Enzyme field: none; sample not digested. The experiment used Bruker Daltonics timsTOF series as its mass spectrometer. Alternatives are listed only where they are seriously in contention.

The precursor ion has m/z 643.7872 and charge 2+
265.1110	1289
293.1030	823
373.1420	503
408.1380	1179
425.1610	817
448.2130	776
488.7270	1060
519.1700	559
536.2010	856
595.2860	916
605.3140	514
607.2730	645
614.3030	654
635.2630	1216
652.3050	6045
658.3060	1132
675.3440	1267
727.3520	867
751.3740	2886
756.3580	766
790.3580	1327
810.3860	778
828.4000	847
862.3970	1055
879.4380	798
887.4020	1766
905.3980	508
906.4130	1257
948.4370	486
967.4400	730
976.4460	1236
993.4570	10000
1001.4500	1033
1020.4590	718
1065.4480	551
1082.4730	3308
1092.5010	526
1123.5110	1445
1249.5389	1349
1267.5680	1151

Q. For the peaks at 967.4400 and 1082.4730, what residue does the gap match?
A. A gap of 115.0330 fits aspartate (D), residue mass 115.0269.

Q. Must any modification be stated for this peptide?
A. No modification to report.

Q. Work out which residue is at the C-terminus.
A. Tryptophan (W)

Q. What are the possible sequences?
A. YEDQVGKFDW (firm, 99%)

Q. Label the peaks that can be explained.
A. [(265.1110, "a2"), (408.1380, "b3"), (448.2130, "int. GKFD"), (488.7270, "y8-H2O++"), (519.1700, "b4-NH3"), (536.2010, "b4"), (595.2860, "y4"), (607.2730, "a5"), (635.2630, "b5"), (652.3050, "y5"), (751.3740, "y6"), (862.3970, "y7-NH3"), (879.4380, "y7"), (967.4400, "b8"), (976.4460, "y8-H2O"), (1065.4480, "b9-NH3"), (1082.4730, "b9"), (1123.5110, "y9")]

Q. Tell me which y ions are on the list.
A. y4, y5, y6, y7 and y9.